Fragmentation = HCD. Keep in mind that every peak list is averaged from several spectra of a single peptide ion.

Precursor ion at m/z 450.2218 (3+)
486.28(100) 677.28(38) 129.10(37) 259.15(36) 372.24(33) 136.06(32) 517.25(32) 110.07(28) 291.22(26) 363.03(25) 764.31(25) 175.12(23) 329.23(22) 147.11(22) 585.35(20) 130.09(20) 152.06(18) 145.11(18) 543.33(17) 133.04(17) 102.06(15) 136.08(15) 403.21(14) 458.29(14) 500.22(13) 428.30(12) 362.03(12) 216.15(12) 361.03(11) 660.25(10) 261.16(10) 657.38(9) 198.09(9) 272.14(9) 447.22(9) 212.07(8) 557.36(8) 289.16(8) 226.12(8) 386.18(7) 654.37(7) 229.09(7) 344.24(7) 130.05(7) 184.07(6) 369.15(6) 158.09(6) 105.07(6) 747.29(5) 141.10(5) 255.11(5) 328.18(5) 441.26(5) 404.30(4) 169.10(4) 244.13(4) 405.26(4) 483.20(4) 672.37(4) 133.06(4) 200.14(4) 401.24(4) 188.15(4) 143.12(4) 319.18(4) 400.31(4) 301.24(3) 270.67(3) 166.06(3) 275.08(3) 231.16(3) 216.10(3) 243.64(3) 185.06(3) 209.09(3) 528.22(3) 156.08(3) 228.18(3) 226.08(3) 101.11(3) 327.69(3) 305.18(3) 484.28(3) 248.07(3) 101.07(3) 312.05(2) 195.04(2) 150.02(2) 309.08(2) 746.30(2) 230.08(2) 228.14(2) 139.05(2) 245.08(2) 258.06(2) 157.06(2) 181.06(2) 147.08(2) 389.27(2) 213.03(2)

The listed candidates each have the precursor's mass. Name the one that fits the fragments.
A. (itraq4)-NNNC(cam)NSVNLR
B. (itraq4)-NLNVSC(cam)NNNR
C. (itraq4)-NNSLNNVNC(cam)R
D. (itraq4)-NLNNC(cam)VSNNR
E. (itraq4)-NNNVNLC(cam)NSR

Choice B, (itraq4)-NLNVSC(cam)NNNR. Per candidate, the matched b and y ions number 2 for A, 10 for B, 2 for C, 6 for D and 2 for E.

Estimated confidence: high
What each peak is: 133.04 imm. C(cam); 145.11 tag ion; 158.09 y1-NH3; 175.12 y1; 200.14 int LN-CO; 228.14 int LN; 229.09 int NN; 231.16 a1; 248.07 int SC(cam); 259.15 b1; 272.14 y2-NH3; 275.08 int C(cam)N; 289.16 y2; 344.24 a2; 372.24 b2; 386.18 y3-NH3; 403.21 y3; 458.29 a3; 486.28 b3; 500.22 y4-NH3; 517.25 y4; 557.36 a4; 585.35 b4; 654.37 b5-H2O; 660.25 y5-NH3; 677.28 y5; 746.30 y6-H2O; 747.29 y6-NH3; 764.31 y6